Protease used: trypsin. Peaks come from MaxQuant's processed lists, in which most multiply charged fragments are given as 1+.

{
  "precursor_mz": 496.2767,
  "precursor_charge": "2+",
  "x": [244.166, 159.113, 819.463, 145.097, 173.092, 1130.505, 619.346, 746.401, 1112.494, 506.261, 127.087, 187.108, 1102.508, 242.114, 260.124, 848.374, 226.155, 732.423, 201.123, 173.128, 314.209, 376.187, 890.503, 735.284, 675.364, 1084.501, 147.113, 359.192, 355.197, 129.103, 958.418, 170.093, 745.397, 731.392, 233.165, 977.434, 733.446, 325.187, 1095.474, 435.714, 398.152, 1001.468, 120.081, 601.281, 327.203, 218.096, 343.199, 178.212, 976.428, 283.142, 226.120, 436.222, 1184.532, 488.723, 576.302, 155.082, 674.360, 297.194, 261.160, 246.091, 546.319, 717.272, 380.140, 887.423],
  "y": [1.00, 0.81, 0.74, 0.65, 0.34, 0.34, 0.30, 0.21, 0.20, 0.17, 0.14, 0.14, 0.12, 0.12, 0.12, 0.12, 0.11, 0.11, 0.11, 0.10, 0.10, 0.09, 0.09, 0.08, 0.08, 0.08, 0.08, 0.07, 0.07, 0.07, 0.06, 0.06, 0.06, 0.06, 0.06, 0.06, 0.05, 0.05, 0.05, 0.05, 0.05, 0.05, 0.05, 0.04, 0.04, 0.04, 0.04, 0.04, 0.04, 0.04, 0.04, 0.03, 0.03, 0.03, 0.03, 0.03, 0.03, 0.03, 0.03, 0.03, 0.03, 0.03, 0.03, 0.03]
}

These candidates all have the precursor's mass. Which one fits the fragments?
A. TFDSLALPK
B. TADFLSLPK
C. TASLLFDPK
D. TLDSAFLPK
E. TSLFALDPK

The answer is C. Matched b and y ions stand at 3 for A, 5 for B, 10 for C, 3 for D and 4 for E.

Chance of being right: 0.99
Peak labels: y2 244.17 | y7 819.46 | a2 145.10 | b2 173.09 | y5 619.35 | y4 506.26 | b3-H2O 242.11 | b3 260.12 | y2-H2O 226.16 | y6 732.42 | internal SL 201.12 | internal SL-CO 173.13 | internal SLL 314.21 | internal LFD 376.19 | y8 890.50 | y1 147.11 | y3 359.19 | b4-H2O 355.20 | y1-H2O 129.10 | internal LF-CO 233.17 | immonium F 120.08 | b2-H2O 155.08 | internal LF 261.16